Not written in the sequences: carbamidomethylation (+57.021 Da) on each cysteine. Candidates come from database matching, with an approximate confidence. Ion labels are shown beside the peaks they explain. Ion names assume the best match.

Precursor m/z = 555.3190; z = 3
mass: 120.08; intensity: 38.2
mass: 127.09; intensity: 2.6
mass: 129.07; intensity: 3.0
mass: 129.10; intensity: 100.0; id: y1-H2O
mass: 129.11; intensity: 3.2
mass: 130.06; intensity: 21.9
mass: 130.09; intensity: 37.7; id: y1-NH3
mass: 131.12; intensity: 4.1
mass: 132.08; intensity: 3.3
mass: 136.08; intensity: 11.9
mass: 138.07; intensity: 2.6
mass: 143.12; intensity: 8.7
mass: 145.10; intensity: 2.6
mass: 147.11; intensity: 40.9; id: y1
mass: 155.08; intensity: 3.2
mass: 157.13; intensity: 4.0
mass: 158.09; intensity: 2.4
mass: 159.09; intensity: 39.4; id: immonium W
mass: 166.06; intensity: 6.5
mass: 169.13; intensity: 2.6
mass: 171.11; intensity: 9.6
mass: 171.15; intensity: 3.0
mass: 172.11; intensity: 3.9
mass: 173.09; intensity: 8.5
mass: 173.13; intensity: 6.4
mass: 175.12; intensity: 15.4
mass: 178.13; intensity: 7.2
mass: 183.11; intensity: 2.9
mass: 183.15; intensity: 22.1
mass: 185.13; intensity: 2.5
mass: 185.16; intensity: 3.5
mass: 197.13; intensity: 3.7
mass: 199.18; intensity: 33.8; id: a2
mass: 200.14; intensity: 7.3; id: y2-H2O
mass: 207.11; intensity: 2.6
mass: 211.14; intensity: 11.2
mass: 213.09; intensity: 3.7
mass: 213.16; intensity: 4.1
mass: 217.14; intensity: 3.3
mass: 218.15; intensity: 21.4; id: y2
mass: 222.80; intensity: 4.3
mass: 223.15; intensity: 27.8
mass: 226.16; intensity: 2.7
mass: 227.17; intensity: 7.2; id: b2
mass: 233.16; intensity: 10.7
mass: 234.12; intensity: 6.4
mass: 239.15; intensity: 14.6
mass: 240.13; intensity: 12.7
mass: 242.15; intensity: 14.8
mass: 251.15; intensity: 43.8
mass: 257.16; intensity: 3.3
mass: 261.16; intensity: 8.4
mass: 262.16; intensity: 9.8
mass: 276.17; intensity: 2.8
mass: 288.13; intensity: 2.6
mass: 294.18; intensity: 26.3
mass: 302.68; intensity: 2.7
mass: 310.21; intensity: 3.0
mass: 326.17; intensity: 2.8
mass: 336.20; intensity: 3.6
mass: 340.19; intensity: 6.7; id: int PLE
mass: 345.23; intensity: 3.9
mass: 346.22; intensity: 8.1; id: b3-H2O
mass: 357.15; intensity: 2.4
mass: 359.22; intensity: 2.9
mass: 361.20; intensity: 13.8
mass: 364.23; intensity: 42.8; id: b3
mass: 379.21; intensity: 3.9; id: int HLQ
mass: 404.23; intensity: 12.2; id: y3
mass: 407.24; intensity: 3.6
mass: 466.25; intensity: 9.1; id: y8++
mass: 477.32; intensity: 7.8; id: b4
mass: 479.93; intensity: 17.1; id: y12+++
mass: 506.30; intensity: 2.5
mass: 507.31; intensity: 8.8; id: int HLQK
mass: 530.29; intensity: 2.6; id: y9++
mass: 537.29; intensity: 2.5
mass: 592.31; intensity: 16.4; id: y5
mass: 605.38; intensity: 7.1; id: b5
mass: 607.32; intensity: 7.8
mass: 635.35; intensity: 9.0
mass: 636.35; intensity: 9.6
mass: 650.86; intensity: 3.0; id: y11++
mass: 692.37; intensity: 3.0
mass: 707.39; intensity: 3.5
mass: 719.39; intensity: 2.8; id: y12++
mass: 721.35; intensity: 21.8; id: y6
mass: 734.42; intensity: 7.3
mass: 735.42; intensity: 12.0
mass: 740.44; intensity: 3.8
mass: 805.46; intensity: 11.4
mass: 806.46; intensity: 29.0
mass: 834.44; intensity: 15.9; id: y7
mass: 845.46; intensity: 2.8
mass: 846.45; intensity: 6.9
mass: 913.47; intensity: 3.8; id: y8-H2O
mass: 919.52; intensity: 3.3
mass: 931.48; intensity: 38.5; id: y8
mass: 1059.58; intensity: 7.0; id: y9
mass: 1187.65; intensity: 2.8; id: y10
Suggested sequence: LLHLQKPLESTWAK
Match confidence: 99%
Close rivals: none in contention
Mods: none
Theoretical neutral mass: 1662.9457 Da
Error: -6.3 ppm
Intensity explained: 48%
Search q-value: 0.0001
Source protein: U3 small nucleolar RNA-associated protein 25 homolog (Utp25, Q8BTT6)
Protein positions: 262-275
Organism: Mus musculus

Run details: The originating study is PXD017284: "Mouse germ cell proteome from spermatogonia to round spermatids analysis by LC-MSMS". Sample origin: Mus musculus. Conditions of this sample: material: male germ cells; fraction: fraction 5. Digestion enzyme: trypsin. Acquisition details: instrument Q Exactive HF, fragmentation HCD.